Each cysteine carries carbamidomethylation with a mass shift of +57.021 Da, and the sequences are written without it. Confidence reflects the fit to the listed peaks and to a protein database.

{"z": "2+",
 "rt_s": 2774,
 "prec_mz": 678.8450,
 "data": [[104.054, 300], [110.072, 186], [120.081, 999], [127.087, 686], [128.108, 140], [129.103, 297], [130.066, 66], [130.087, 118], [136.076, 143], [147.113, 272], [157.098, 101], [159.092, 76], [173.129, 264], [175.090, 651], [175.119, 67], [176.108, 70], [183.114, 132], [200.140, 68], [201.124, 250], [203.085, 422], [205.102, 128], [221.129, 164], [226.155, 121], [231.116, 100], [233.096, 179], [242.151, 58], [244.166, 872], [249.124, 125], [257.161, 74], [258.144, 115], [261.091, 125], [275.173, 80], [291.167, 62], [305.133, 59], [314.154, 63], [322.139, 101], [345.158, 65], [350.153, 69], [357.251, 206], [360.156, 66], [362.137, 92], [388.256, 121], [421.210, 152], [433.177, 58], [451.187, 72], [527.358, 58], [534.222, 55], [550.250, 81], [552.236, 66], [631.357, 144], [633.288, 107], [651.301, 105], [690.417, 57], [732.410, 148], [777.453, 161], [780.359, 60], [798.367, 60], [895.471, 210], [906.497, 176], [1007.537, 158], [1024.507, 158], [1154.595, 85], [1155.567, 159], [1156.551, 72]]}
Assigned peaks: 147.113 (y1), 244.166 (y2), 357.251 (y3), 527.358 (y5), 690.417 (y6), 777.453 (y7), 906.497 (y8), 1007.537 (y9), 203.085 (b2), 350.153 (b3), 129.103 (y1-H2O), 130.087 (y1-NH3), 226.155 (y2-H2O), 175.090 (a2), 221.129 (int(FT-CO)), 231.116 (int(FT-H2O)), 249.124 (int(FT)), 322.139 (int(SYA)), 421.210 (int(SYAV)), 451.187 (int(ESYA)), 104.054 (Imm-M), 120.081 (Imm-F), 136.076 (Imm-Y)
Matches: {"AMFTESYAVIPK": "99%"}
Chemical formula: C63H97N13O18S; Calculated monoisotopic mass: 1355.6795 Da; Error: -3.0 ppm; Share of listed intensity explained: 54%; Bonds covered: 9 of 11; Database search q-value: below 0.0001; From protein: Allantoin catabolism protein (FUG_LOCUS202889, A0A2H3GH86); Residues: 28-39; Organism: Gibberella zeae; Measured neutral mass: 1355.675 Da

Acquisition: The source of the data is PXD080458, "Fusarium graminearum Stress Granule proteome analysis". The specimen is from Fusarium graminearum. Sample conditions: extract: stress granule-enriched fraction. For digestion, trypsin was used. Instrument: Q Exactive.